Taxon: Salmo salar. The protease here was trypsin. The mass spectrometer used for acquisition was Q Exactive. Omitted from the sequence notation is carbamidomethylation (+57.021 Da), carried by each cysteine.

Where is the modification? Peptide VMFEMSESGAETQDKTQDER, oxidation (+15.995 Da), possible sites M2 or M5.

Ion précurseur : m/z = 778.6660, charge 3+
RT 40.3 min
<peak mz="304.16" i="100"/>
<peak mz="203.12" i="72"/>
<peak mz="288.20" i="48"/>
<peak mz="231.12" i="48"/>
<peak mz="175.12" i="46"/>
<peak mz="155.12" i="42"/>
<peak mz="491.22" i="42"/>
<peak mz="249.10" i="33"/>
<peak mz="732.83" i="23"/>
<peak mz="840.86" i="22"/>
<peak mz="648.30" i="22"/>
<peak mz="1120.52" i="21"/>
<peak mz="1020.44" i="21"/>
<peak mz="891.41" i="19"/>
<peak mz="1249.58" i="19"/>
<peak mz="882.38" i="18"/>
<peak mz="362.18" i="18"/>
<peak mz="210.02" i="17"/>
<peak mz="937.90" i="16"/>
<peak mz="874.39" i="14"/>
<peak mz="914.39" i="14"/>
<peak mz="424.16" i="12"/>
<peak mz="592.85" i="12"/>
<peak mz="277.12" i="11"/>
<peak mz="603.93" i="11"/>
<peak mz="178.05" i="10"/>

M5 bears the modification, and the peptide is VMFEM(ox)SESGAETQDKTQDER. Agreement with b2+ at 231.12 and y16++ at 914.39 is found for M5 but not for M2.

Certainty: near certain, 99%
Fragment ions: 175.12 is y1+ | 304.16 is y2+ | 648.30 is y5+ | 891.41 is y7+ | 1120.52 is y9+ | 1249.58 is y10+ | 732.83 is y13++ | 840.86 is y15++ | 914.39 is y16++ | 231.12 is b2+ | 874.39 is y7-NH3+ | 882.38 is y16-CH4SO++ | 203.12 is a2+ | 277.12 is FE internal | 424.16 is FEM(ox) internal